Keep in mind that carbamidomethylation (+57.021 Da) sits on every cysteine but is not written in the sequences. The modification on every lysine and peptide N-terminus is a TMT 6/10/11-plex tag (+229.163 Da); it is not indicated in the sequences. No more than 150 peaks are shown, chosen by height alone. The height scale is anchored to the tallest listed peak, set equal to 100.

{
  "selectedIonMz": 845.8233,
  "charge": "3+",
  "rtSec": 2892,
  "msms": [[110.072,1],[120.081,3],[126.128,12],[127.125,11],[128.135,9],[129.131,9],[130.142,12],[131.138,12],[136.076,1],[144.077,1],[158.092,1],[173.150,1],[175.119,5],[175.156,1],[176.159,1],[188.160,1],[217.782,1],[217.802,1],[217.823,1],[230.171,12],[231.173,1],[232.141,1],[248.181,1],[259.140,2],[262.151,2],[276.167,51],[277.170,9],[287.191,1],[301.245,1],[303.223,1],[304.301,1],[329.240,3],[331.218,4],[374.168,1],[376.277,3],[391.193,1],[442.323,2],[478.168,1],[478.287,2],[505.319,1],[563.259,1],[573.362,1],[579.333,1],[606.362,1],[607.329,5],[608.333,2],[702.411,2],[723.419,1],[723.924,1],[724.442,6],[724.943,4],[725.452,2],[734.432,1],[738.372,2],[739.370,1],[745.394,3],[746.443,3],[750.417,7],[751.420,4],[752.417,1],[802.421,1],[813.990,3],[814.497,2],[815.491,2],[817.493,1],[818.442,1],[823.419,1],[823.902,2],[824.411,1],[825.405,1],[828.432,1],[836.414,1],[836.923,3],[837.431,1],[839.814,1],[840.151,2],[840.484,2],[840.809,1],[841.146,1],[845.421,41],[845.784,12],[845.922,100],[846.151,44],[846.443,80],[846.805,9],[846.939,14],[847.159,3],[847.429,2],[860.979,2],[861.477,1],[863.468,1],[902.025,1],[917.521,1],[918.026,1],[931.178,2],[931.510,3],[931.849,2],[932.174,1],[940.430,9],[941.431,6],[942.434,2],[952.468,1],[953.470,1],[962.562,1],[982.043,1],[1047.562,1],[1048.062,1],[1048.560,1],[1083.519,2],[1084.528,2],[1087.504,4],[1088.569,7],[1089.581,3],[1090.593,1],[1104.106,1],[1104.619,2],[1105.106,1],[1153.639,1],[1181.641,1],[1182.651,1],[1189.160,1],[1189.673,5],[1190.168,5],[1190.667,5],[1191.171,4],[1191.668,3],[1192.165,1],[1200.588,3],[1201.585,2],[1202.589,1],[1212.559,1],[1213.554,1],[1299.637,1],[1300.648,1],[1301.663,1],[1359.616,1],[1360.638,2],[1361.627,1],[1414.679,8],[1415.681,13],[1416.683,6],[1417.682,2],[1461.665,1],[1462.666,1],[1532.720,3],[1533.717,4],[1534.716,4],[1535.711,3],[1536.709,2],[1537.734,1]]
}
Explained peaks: y1+ (376.277), y2+ (505.319), y3+ (606.362), y4+ (734.432), y5+ (863.468), y7+ (1088.569), y8++ (723.419), y10++ (860.979), y11++ (917.521), y12++ (982.043), y13++ (1047.562), y14++ (1104.106), b1+ (329.240), b2+ (442.323), b3+ (573.362), b4+ (702.411), b6+ (962.562), b8++ (724.442), a1+ (301.245), parent-H2O+++ (839.814), parent-NH3+++ (840.151), Imm-F (120.081), whole tag (230.171), reporter (126.128), reporter (127.125), reporter (128.135), reporter (129.131), reporter (130.142), reporter (131.138), whole tag 13C (231.173), y8++ 13C (723.924), b8++ 13C (724.943), parent-NH3+++ 13C (840.484), y10++ 13C (861.477), y11++ 13C (918.026), y13++ 13C (1048.062), y13++ 13C2 (1048.560), y7+ 13C (1089.581), y7+ 13C2 (1090.593)
Sequences that fit:
- VLMEIFQKPQEQTEK	99%
Mass error: +3.7 ppm
Share of listed intensity explained: 19%
Bond coverage: 13 of 14
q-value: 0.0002
Source protein: Neuromedin-U (Nmu, P12760)

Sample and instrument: Taxonomy: Rattus norvegicus. Sample details: material: adenohypophysis; multiplexed conditions: negative control and GnRH (gonadorelin) treated. Digestion enzyme: trypsin. Acquired on Q Exactive HF with HCD.